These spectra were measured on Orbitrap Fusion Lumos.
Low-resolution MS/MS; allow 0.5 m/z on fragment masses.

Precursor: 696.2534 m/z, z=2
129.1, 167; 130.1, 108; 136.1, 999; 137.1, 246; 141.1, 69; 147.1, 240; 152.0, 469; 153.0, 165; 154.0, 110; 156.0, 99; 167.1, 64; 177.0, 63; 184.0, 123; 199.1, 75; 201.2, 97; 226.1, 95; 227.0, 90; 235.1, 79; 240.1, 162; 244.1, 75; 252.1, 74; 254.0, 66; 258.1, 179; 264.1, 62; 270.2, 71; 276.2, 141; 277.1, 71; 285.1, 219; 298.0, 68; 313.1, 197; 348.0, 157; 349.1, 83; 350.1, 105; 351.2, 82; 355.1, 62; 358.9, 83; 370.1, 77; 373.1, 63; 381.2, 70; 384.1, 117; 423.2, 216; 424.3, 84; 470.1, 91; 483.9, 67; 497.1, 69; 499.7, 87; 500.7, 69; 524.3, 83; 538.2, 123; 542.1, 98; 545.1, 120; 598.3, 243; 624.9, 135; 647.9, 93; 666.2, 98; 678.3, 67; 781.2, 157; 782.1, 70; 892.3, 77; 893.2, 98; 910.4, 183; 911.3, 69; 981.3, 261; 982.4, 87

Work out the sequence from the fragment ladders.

In neutral form, the 2+ precursor at m/z 696.2534 has a mass of 1390.492 Da.

y series, C-terminal residue first, counted from water plus a proton (19.018):
y1 147.1: +128.1 = K/Q
y2 276.2: +129.1 = E
y3 423.2: +147.0 = F
y4 538.2: +115.0 = D
y5 666.2: +128.0 = K/Q
y6 781.2: +115.0 = D
y7 910.4: +129.2 = E
y8 981.3: +70.9 = A
Remainder from the last y ion to MH+: 410.2 = a gap of unknown composition

That gives <410.2>AED(K/Q)DFE(K/Q); these steps do not settle the rest.

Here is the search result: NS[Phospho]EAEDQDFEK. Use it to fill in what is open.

410.2 Da is NS[Phospho]E, whose residues add up to 410.084.
Peptide mass: 1390.493 Da (calculated).

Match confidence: near certain, 99%
What each peak is: 981.3: y8, 147.1: y1, 423.2: y3, 313.1: b3-H3PO4, 910.4: y7, 258.1: y2-H2O, 129.1: y1-H2O, 781.2: y6, 276.2: y2, 184.0: b2-H3PO4, 538.2: y4, 384.1: b4-H3PO4, 666.2: y5, 982.4: y8 M+1, 424.3: y3 M+1, 892.3: y7-H2O, 782.1: y6 M+1, 911.3: y7 M+1, 254.0: a2, 264.1: b2-H2O